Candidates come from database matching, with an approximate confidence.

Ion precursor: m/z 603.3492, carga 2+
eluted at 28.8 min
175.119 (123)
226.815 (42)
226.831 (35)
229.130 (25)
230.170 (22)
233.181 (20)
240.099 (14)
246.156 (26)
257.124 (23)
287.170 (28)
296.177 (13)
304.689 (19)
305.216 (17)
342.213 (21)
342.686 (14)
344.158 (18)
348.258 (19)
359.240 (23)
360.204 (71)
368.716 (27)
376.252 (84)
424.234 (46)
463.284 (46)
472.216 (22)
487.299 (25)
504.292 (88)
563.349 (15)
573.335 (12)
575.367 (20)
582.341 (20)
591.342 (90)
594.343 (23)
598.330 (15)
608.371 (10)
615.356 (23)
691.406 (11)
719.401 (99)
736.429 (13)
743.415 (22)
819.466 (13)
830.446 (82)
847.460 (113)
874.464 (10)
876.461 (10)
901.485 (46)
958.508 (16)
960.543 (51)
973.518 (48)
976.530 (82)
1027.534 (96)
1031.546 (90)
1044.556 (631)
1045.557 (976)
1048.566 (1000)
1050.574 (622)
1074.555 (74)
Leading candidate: [TMTpro]-ASQQQLAR, probability 99%
PTMs: a TMTpro tag on the N-terminus; Calculated mass: 1204.6849 Da; Backbone bonds with an ion: 7 of 7; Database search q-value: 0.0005; Organism: Bdellovibrio bacteriovorus
Ions assigned: 175.119 y1, 847.460 b5, 719.401 b4, 591.342 b3, 376.252 b1, 830.446 y7, 960.543 b6, 463.284 b2, 246.156 y2, 229.130 y2-NH3, 487.299 y4, 615.356 y5, 359.240 y3, 594.343 p-H2O++, 743.415 y6, 342.213 y3-NH3, 348.258 a1, 305.216 tag ion, 563.349 a3, 598.330 y5-NH3, 819.466 a5, 573.335 b3-H2O, 691.406 a4

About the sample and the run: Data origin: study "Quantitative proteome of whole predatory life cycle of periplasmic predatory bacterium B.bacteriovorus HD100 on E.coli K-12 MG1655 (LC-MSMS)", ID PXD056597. In terms of species, the sample is from Bdellovibrio bacteriovorus HD100. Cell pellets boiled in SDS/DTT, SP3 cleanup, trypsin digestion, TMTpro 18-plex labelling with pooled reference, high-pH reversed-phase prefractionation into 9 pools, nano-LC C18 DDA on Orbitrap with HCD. Experimental condition: strain: HD100 and K-12 MG1655; material: cell pellet; genotype: wild type; medium: Ca/HEPES buffer. Digestion was done with trypsin. Instrument of acquisition: Orbitrap Fusion Lumos.